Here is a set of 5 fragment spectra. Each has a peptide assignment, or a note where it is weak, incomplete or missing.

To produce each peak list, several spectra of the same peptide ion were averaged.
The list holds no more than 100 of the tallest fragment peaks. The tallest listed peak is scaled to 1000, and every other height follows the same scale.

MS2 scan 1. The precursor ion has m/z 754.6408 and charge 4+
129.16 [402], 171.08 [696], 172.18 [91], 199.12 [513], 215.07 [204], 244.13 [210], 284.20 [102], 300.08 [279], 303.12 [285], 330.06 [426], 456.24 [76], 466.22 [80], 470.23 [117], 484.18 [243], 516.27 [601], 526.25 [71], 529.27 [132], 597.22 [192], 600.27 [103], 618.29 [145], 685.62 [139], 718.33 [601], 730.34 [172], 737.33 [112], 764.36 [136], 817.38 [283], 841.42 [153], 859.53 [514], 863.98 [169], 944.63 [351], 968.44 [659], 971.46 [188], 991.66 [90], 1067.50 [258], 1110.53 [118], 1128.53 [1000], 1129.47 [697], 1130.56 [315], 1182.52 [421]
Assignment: VVGIDLGTTNSAVAAM(+15.99)EGGKPTIVTNAEGAR
Assignment confidence: 90%
Monoisotopic mass: 3014.5343 Da | Stretches of unproven order: G3-D5, L6-S11, A12-A14, A15-P21, T22-I23, T25-E28, G29-R31
Fragment annotation:
  1128.53 y11 or b12
  171.08 a2
  516.27 y10++
  718.33 y7
  859.53 y17++
  199.12 b2
  944.63 y19++ or b20++
  303.12 y3
  817.38 y8
  484.18 b5
  597.22 b6 or y18+++
  971.46 y20-NH3++ or y20-H2O++
  529.27 b11++
  1110.53 b12-H2O or y11-H2O
  737.33 b8-H2O
  600.27 y6-NH3
  466.22 b5-H2O
  456.24 a5

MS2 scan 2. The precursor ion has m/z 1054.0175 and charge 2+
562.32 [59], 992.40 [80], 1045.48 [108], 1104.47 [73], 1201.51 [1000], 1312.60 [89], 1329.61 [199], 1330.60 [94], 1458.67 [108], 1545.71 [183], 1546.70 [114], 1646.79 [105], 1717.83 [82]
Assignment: YLIATSEQPLC(+57.02)AYHLGDR
Assignment confidence: 90%
Monoisotopic mass: 2106.0204 Da | Stretches of unproven order: Y1-I3, L10-R18
Fragment annotation:
  1201.51 y10
  1329.61 y11
  1545.71 y13
  1546.70 y13 13C
  1458.67 y12
  1646.79 y14
  1312.60 y11-NH3
  1717.83 y15
  1104.47 y9
  562.32 b5

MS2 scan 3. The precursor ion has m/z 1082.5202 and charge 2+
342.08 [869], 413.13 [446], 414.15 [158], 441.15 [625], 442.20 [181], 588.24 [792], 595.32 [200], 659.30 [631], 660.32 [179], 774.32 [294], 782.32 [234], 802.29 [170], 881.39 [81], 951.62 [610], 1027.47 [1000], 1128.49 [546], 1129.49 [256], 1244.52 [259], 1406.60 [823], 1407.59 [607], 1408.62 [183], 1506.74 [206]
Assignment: VYPLDAVYDTPEDVPEDVK
Assignment confidence: 90%
Monoisotopic mass: 2163.0259 Da | Stretches of unproven order: V1-Y2, P3-D5, Y8-D9, P11-K19
Fragment annotation:
  1027.47 y9
  342.08 b3-H2O
  1406.60 y12
  588.24 b5
  659.30 b6
  951.62 y17++
  1407.59 y12 13C
  1128.49 y10
  1129.49 y10 13C
  660.32 b6 13C

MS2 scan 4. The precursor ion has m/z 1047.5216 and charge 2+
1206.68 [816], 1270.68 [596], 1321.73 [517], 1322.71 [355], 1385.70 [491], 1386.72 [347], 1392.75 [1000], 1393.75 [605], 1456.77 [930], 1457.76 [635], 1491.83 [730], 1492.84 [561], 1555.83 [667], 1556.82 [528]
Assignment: VSGPVVVADGMGGAAM(+15.99)YELVR
Assignment confidence: 45%
Other candidates: VSGPVVVADGM(+15.99)GGAAMYELVR (prob. 15%)
Same sequence; the site is what is uncertain.
Fragment annotation, assuming the first:
  1456.77 y14
  1555.83 y15
  1457.76 y14 13C
  1270.68 y12
  1556.82 y15 13C
  1385.70 y13
  1386.72 y13 13C

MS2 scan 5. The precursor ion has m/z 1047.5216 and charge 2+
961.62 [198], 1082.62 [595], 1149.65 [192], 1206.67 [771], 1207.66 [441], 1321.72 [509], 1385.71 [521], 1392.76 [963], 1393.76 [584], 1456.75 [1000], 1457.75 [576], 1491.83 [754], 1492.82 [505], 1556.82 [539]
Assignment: VSGPVVVADGMGGAAM(+15.99)YELVR
Assignment confidence: 60%
Fragment annotation:
  1456.75 y14
  1082.62 y10
  1457.75 y14 13C
  1385.71 y13

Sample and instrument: The biological source of the sample is Zea mays. How were the ions fragmented? By HCD. Fragment m/z values are accurate only to about 0.5.